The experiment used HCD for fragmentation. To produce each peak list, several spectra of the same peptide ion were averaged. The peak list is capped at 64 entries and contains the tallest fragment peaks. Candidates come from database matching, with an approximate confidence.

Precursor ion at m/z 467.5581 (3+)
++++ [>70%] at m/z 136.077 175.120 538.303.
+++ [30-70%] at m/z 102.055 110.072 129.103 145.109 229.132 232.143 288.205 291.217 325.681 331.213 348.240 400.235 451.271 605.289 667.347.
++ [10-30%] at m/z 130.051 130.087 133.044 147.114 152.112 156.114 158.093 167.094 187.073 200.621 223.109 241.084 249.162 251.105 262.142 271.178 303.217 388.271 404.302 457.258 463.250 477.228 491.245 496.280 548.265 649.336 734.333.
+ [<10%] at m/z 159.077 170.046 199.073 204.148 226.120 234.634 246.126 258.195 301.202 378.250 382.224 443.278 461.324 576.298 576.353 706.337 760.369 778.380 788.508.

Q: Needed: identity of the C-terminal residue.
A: R (arginine).

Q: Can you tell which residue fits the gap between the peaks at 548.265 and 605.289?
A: Subtraction gives 57.024, which matches the residue mass of glycine (G) (57.021).

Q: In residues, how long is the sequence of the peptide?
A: Its length is 11 residues.

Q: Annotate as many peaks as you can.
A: 175.120 y1 | 288.205 y2 | 451.271 y3 | 538.303 y4 | 667.347 y5 | 232.143 b1 | 331.213 b2 | 491.245 b3 | 548.265 b4 | 605.289 b5 | 734.333 b6 | 158.093 y1-NH3 | 271.178 y2-NH3 | 649.336 y5-H2O | 778.380 y6-H2O | 204.148 a1 | 303.217 a2 | 463.250 a3 | 706.337 a6 | 159.077 int(GE-CO) | 187.073 int(GE) | 223.109 int(SY-CO) | 251.105 int(SY) | 102.055 imm(E) | 133.044 imm(C(cam)) | 136.077 imm(Y) | 145.109 tag ion

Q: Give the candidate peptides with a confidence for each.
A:
1) [iTRAQ4plex]-SVC[Carbamidomethyl]GGEESYIR - 99%

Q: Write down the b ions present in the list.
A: b1, b2, b3, b4, b5 and b6.

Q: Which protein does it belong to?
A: Formate-nitrite transporter (PF3D7_0316600, O77389), residues 17 to 27.

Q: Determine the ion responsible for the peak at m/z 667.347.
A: The ion y5 accounts for m/z 667.347: the last 5 residues (ESYIR), charge 1+.